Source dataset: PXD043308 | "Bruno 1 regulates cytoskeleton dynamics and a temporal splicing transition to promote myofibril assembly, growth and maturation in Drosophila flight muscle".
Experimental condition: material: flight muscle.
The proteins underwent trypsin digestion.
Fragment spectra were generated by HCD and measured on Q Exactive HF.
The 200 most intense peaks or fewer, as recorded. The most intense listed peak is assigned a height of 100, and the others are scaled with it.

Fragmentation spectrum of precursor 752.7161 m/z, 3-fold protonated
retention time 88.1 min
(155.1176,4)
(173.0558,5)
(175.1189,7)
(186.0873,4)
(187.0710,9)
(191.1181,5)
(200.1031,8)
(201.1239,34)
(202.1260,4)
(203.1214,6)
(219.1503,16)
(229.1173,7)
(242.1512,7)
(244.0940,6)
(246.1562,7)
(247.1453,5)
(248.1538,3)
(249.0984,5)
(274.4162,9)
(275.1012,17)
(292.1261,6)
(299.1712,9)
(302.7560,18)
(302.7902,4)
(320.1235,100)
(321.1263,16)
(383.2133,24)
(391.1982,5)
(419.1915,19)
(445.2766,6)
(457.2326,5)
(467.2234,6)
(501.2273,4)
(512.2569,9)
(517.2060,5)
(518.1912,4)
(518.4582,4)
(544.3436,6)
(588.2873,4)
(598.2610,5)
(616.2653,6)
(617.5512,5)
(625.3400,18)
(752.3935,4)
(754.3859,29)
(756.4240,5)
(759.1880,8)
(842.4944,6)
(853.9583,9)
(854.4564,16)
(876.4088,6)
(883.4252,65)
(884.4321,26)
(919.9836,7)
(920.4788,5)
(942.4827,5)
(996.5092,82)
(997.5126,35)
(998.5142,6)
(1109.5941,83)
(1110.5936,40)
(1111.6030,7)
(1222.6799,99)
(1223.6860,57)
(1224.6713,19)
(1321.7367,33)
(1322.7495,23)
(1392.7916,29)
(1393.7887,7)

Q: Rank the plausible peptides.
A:
1. DGFVMGEGAAVLLLEELEHAR | 0.99

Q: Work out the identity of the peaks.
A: 175.1189 y1 | 246.1562 y2 | 383.2133 y3 | 512.2569 y4 | 625.3400 y5 | 754.3859 y6 | 883.4252 y7 | 996.5092 y8 | 1109.5941 y9 | 1222.6799 y10 | 1321.7367 y11 | 1392.7916 y12 | 853.9583 y16++ | 173.0558 b2 | 320.1235 b3 | 419.1915 b4 | 292.1261 a3 | 391.1982 a4 | 187.0710 GE internal | 200.1031 GAA internal | 219.1503 FV-CO internal | 242.1512 AAV internal | 244.0940 GEG internal | 247.1453 FV internal | 299.1712 GAAV internal | 321.1263 b3 iso1 | 854.4564 y16++ iso1 | 884.4321 y7 iso1 | 997.5126 y8 iso1 | 998.5142 y8 iso2 | 1110.5936 y9 iso1 | 1111.6030 y9 iso2 | 1223.6860 y10 iso1 | 1322.7495 y11 iso1 | 1393.7887 y12 iso1

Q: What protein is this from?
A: beta-ketoacyl-[acyl-carrier-protein] synthase I (CG12170, Q8IGI4), residues 261 to 281; the same sequence is also encoded elsewhere (other genes: 1).

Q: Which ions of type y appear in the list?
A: y1, y2, y3, y4, y5, y6, y7, y8, y9, y10, y11, y12 and y16.

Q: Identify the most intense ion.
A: Ion b3 is the peak at m/z 320.1235: the first 3 residues (DGF), charge 1+.

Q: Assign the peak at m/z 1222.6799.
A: m/z 1222.6799 is labelled y10, which refers to the last 10 residues (LLLEELEHAR), charge 1+.